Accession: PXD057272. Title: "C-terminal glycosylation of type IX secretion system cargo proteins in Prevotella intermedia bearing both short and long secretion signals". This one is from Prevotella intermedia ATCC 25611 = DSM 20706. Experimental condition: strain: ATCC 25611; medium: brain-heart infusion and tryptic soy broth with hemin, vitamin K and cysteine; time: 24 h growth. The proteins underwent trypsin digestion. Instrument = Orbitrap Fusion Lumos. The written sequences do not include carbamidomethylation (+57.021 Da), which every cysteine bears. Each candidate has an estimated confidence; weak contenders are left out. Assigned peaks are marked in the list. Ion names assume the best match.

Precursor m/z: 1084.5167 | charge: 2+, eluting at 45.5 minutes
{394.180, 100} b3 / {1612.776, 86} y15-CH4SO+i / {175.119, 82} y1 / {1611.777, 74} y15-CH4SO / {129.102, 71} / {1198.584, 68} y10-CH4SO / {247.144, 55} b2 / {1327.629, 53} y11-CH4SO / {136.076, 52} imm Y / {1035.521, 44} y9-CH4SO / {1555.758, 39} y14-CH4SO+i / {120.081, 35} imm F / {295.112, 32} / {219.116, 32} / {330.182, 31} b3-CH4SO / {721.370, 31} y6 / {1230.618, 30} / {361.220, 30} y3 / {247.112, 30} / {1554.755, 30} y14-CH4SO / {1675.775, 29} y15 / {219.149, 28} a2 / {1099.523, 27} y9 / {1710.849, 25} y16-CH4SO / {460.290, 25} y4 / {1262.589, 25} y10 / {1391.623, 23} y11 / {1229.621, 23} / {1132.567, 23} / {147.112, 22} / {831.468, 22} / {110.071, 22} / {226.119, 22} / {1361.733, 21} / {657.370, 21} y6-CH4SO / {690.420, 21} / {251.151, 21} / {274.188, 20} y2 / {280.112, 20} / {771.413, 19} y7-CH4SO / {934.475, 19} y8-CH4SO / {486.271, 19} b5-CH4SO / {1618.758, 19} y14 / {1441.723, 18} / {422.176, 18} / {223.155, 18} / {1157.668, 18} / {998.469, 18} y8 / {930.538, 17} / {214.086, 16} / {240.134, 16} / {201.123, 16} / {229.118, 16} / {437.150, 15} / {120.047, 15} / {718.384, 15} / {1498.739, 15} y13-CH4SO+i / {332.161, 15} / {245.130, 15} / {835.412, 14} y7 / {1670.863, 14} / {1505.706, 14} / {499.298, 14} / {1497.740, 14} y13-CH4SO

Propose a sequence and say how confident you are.
VFM(ox)VGGGLEYTYNNM(ox)VSVR [90%]

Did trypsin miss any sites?
There are none.

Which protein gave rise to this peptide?
Type IX secretion system protein PorV domain-containing protein (CTI16_01665, A0AAJ3RIH1), residues 249 to 267; number of other genes with the same peptide: 10.

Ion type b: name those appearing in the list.
b2 and b3.